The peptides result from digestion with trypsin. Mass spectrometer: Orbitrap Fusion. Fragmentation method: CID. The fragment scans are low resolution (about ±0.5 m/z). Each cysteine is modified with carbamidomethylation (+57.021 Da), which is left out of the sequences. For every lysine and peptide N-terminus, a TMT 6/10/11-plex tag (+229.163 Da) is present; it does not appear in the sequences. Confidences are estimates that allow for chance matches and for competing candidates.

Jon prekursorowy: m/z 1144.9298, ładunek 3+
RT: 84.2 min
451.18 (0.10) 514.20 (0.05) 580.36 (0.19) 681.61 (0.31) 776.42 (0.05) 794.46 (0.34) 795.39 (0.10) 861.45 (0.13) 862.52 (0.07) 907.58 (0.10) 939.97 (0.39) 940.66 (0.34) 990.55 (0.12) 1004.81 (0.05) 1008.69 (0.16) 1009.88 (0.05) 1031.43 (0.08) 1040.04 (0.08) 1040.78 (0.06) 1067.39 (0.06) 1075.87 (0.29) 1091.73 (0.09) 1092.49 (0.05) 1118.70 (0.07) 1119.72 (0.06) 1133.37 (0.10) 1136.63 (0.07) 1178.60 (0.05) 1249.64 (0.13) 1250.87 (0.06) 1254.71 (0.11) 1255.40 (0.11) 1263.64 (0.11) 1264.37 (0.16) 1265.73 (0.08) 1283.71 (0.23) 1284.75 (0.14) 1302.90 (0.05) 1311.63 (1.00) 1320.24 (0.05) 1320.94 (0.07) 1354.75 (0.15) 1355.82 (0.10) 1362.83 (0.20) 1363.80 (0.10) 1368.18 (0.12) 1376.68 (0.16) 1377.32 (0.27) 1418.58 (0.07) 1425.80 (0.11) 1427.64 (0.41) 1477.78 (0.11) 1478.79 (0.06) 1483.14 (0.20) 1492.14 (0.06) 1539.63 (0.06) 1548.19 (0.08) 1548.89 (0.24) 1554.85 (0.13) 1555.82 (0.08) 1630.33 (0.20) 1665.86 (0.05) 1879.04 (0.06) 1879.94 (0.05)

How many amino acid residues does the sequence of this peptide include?
29 residues in total.

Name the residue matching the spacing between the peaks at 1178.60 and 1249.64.
Gap of 71.04 observed, consistent with residue mass 71.04 for alanine (A).

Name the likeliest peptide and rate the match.
NGLSFIETSALDSTNVEAAFQTILTEIYR (high, 99%)

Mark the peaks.
451.18 y3 +IYR
580.36 y4 +E
794.46 y6 +LT
907.58 y7 +I
1008.69 y8 +T
1136.63 y9 +Q
1283.71 y10 +F
1354.75 y11 +A
1425.80 y12 +A
1554.85 y13 +E
514.20 b3 +NGL
861.45 b6 +SFI
990.55 b7 +E
1091.73 b8 +T
1178.60 b9 +S
1249.64 b10 +A
1362.83 b11 +L
1477.78 b12 +D
1665.86 b14 +ST
1879.04 b16 +NV
939.97 b16 2+
1004.81 b17 2+ +E
1040.04 b18 2+ +A
1075.87 b19 2+ +A
1263.64 b22 2+ +FQT
1320.24 b23 2+ +I
1376.68 b24 2+ +L
1427.64 b25 2+ +T
1548.19 b27 2+ +EI
1630.33 b28 2+ +Y
776.42 y6-H2O
1118.70 y9-H2O
1265.73 y10-H2O
1254.71 b22-H2O 2+
1311.63 b23-H2O 2+ or b23-NH3 2+
1368.18 b24-H2O 2+ or b24-NH3 2+
795.39 y6 isotope
862.52 b6 isotope
1009.88 y8 isotope
1284.75 y10 isotope
1355.82 y11 isotope
1363.80 b11 isotope
1478.79 b12 isotope
1555.82 y13 isotope
1879.94 b16 isotope

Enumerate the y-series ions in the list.
y3, y4, y6, y7, y8, y9, y10, y11, y12 and y13.

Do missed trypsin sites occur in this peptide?
None present.